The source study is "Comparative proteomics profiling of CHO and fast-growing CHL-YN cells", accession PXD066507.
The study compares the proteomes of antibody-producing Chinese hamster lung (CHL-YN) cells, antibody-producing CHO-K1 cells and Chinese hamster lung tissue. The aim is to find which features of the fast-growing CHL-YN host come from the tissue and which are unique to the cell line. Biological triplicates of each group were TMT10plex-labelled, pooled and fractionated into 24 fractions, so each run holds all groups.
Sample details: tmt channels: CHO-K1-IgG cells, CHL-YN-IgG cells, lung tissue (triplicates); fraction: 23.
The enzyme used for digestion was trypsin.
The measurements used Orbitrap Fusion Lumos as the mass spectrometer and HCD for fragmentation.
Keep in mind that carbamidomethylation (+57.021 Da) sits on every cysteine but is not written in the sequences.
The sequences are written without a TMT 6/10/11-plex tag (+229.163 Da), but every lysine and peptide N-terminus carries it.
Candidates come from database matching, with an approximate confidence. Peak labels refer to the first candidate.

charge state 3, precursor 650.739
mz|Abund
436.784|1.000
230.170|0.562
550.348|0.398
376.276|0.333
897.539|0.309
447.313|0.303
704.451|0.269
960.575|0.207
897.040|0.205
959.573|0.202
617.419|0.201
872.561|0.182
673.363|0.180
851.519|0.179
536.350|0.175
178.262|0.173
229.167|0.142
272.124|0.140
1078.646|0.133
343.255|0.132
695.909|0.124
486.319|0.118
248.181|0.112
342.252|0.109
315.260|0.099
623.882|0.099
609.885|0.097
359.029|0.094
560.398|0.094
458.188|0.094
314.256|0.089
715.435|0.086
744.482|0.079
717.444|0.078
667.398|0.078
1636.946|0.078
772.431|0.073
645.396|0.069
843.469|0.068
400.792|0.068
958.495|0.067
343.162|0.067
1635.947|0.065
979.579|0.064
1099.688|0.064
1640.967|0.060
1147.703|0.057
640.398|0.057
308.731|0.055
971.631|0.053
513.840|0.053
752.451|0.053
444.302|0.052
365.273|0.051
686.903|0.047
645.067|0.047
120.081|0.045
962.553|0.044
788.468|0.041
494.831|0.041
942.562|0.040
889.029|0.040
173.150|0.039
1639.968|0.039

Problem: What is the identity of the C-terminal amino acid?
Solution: The residue is lysine (K).

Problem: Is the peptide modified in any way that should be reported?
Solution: No, none.

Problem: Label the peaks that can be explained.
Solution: 436.784 -> b4++ | 230.170 -> cleaved tag | 550.348 -> b6++ | 376.276 -> y1 | 447.313 -> y2 | 704.451 -> y5 | 617.419 -> y4 | 872.561 -> b4 | 851.519 -> y6 | 1078.646 -> y8 | 695.909 -> b9++ | 486.319 -> b5++ | 623.882 -> b7++ | 560.398 -> y3 | 667.398 -> b8++ | 645.396 -> precursor-NH3+++ iso1 | 343.162 -> int(DVQ) | 979.579 -> y7 | 1099.688 -> b6 | 971.631 -> b5 | 752.451 -> b10++ | 686.903 -> b9-H2O++ | 645.067 -> precursor-NH3+++ | 120.081 -> immonium F | 962.553 -> y7-NH3

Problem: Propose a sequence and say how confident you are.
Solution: GKLDVQFSGLAK
Certainty: 0.99
Competing matches: none close

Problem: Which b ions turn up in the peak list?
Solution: b4, b5, b6, b7, b8, b9 and b10.

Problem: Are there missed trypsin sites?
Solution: n = 1; after K2.

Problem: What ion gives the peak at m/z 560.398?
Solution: The peak at m/z 560.398 is y3: the last 3 residues (LAK), charge 1+.

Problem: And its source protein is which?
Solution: Filamin, alpha (Flna, A0A8C2LZW1), residues 905 to 916 (other genes whose proteins hold it: 2).